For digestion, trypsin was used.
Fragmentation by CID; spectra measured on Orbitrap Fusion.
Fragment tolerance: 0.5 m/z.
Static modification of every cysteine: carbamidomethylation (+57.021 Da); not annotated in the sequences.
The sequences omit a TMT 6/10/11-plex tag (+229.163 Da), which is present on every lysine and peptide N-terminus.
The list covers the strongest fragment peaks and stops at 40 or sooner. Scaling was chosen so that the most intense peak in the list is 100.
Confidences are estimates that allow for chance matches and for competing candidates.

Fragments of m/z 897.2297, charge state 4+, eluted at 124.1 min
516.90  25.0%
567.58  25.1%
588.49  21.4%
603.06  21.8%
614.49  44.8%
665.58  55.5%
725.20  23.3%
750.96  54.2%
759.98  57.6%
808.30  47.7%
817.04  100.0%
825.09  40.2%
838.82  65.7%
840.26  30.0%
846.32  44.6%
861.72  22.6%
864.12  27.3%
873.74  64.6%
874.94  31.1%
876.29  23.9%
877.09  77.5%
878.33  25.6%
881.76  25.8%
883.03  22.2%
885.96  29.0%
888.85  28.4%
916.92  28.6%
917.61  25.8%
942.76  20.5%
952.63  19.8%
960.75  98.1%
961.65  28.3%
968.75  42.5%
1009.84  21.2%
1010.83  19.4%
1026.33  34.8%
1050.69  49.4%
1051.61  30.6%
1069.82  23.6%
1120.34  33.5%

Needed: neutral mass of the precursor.
Using (m/z − 1.00728) × 4, the mass is 3584.890 Da.

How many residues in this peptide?
31 amino acid residues.

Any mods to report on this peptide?
No modification to report.

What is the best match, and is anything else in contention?
LGITPPGNAPTVTSMSSINNTVATPASYHTK (confidence 0.99)

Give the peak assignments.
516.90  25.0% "y7^2"
567.58  25.1% "y8^2"
588.49  21.4% "unassigned"
603.06  21.8% "y9^2"
614.49  44.8% "y3 or b4"
665.58  55.5% "unassigned"
725.20  23.3% "unassigned"
750.96  54.2% "unassigned"
759.98  57.6% "y12^2"
808.30  47.7% "unassigned"
817.04  100.0% "y13^2"
825.09  40.2% "b15-18^2"
838.82  65.7% "unassigned"
840.26  30.0% "unassigned"
846.32  44.6% "y22^3"
861.72  22.6% "unassigned"
864.12  27.3% "unassigned"
873.74  64.6% "y14^2"
874.94  31.1% "unassigned"
876.29  23.9% "unassigned"
877.09  77.5% "unassigned"
878.33  25.6% "unassigned"
881.76  25.8% "unassigned"
883.03  22.2% "unassigned"
885.96  29.0% "unassigned"
888.85  28.4% "unassigned"
916.92  28.6% "y15^2"
917.61  25.8% "unassigned"
942.76  20.5% "unassigned"
952.63  19.8% "unassigned"
960.75  98.1% "y16^2"
961.65  28.3% "unassigned"
968.75  42.5% "b18-18^2"
1009.84  21.2% "unassigned"
1010.83  19.4% "unassigned"
1026.33  34.8% "y17^2"
1050.69  49.4% "b9"
1051.61  30.6% "b9 iso1"
1069.82  23.6% "y18^2"
1120.34  33.5% "y19^2"

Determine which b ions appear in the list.
b9.